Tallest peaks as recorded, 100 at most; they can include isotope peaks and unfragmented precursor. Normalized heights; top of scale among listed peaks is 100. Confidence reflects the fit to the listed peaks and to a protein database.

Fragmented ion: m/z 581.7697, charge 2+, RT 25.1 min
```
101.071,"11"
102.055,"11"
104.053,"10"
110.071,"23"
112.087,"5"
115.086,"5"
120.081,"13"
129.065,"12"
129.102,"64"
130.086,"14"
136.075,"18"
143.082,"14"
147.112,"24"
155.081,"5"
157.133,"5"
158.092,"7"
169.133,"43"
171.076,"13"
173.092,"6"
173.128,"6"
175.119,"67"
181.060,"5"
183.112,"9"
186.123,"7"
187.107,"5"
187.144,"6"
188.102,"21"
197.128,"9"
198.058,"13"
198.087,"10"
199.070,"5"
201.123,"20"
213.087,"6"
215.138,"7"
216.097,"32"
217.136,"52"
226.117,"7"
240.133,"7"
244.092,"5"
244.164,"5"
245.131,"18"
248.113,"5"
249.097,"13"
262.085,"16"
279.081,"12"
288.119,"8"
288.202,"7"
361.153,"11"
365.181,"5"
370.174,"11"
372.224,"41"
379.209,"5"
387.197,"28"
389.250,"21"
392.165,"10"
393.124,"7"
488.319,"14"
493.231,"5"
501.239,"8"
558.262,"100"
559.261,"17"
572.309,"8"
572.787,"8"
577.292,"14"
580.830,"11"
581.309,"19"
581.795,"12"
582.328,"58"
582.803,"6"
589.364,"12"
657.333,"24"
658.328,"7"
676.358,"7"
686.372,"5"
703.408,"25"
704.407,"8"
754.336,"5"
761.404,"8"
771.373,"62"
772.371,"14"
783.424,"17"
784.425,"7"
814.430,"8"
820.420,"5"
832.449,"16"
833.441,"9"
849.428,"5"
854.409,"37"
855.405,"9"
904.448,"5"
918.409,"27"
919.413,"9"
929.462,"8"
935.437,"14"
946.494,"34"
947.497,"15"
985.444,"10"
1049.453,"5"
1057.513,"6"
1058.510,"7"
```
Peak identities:
* 104.053 = M immonium
* 112.087 = R-NH3 immonium
* 158.092 = y1-NH3
* 175.119 = y1
* 217.136 = a2
* 245.131 = b2
* 361.153 = internal-M(ox)NV
* 370.174 = y3-NH3
* 387.197 = y3
* 392.165 = b3
* 393.124 = internal-MM(ox)N
* 501.239 = y4
* 558.262 = y5
* 559.261 = y5 iso1
* 657.333 = y6
* 771.373 = y7
* 772.371 = y7 iso1
* 854.409 = y8-CH4SO
* 855.405 = y8-CH4SO iso1
* 918.409 = y8
* 919.413 = y8 iso1
* 985.444 = y9-CH4SO
* 1049.453 = y9
Call: IMM(ox)NVGNPDR [near certain, 99%]
Mods: oxidation on M3
Theoretical neutral mass: 1161.5271 Da
Precursor mass error: -1.9 ppm
Matched intensity: 36%
Neutral mass: 1161.525 Da
Order not shown by the fragments: P8-D9

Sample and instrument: The enzyme used for digestion was trypsin. The measurements were made on Q Exactive HF.